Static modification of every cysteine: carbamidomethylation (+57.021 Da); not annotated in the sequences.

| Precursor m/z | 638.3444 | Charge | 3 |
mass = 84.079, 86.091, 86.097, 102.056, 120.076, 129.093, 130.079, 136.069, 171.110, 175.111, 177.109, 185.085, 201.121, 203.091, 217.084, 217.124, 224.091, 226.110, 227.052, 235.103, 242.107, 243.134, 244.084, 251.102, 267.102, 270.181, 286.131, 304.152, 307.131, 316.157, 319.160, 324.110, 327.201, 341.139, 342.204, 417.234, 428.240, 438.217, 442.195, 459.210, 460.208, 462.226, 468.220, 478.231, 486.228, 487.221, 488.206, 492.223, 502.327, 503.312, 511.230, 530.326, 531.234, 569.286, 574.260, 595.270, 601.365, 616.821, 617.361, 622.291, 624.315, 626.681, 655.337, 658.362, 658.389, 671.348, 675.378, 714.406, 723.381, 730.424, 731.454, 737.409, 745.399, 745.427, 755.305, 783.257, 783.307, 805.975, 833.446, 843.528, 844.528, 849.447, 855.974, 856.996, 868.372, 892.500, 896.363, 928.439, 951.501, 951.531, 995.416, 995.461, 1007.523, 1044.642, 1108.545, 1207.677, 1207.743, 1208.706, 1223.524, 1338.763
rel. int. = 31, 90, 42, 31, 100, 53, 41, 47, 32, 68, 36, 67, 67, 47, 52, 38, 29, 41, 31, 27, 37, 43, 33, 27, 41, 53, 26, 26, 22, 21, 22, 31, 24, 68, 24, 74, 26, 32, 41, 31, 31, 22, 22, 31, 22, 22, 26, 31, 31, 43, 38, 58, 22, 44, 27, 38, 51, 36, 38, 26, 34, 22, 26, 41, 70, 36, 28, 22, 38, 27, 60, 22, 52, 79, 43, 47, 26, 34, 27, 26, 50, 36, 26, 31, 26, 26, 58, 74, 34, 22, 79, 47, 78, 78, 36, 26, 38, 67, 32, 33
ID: none found

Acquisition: Recorded for this sample: organism: Helicobacter pylori. The proteins underwent trypsin digestion.